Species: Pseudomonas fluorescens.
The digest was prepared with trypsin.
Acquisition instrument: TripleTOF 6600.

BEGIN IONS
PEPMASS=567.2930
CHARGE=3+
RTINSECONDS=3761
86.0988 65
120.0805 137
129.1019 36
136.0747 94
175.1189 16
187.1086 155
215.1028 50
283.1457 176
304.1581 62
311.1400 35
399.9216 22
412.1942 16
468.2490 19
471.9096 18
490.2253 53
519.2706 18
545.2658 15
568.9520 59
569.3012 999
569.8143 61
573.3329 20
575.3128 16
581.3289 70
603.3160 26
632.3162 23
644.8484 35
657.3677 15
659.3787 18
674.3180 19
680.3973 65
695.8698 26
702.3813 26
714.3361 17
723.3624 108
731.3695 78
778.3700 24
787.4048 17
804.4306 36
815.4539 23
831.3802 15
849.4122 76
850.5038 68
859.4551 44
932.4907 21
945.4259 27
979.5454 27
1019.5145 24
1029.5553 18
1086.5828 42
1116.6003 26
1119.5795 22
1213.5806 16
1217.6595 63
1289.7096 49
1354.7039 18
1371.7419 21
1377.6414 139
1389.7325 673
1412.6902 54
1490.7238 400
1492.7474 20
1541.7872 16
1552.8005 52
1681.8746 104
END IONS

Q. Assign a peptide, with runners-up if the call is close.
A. FYTATSGLKQIADER
Assignment confidence: 0.99

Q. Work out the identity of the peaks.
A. imm L/I 86.10, imm F 120.08, imm Y 136.07, y1 175.12, a2 283.15, y2 304.16, b2 311.14, b3 412.19, y4 490.23, y5 603.32, y12++ 644.85, y6-NH3 714.34, y6 731.37, y7 859.46, y9 1029.56, y10 1116.60, y11 1217.66, y13-H2O 1371.74, y13 1389.73, y14 1552.80

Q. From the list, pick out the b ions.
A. b2 and b3.

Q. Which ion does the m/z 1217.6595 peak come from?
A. m/z 1217.6595 is labelled y11, which refers to the last 11 residues (TSGLKQIADER), charge 1+.

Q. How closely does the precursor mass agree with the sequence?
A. The mass error is -0.3 ppm, as the calculated m/z is 567.2932.